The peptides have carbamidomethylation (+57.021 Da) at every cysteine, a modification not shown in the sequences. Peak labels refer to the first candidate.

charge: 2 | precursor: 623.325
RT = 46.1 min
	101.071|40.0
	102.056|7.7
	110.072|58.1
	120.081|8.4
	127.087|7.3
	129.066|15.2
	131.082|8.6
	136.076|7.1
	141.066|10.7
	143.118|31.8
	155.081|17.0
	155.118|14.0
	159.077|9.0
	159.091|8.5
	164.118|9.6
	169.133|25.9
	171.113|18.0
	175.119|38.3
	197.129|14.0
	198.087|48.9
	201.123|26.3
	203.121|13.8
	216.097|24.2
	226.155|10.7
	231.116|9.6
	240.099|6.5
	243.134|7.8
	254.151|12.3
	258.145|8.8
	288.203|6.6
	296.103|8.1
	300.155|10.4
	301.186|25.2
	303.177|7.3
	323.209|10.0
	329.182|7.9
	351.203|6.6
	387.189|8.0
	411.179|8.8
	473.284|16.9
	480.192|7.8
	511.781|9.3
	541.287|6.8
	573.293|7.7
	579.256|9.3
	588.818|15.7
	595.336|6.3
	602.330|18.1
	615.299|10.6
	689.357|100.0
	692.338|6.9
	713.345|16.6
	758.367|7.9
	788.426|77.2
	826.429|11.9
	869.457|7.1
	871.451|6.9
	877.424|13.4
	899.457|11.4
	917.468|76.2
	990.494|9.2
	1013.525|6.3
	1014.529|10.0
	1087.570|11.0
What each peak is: 175.119 y1; 288.203 y2; 473.284 y4; 602.330 y5; 689.357 y6; 788.426 y7; 917.468 y8; 1087.570 y10; 159.077 b2; 216.097 b3; 329.182 b4; 899.457 y8-18; 1013.525 y9-17; 141.066 b2-18; 198.087 b3-18; 131.082 a2; 301.186 a4; 143.118 GL-28 internal; 171.113 GL internal; 243.134 LE internal; 258.145 SGL internal; 300.155 GLE internal; 387.189 SGLE internal; 102.056 imm E
Peptide call: ASGLEVSENAIR, secure
Mods: none
Molecular formula: C51H88N16O20
Share of listed intensity explained: 54%
Bond coverage: 9 of 11
Precursor neutral mass: 1244.635 Da
Residues the ladder does not order: A1-S2, N9-A10

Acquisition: The digestion used trypsin. Mass spectrometer Q Exactive HF, fragmentation HCD.